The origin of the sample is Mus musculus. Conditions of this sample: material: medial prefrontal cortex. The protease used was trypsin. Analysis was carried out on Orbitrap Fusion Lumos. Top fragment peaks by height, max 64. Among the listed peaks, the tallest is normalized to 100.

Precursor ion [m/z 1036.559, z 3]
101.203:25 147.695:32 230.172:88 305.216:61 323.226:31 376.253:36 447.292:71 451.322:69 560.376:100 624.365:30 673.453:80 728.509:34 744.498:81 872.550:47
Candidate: [+304.2071]-AALLAQYADVTDEEDEADK[+304.2071]K[+304.2071]
Chance of being right: 90%
Chemical formula: C117[13C]21H222N26[15N]6O47; Monoisotopic mass: 3106.6492 Da; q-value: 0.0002; Source protein: Coiled-coil domain-containing protein 43 (Ccdc43, Q9CR29); Position in protein: 127-146; Species: Mus musculus
Assignments:
  305.216 intact tag
  376.253 b1
  447.292 b2
  451.322 y1
  560.376 b3
  744.498 b5
  872.550 b6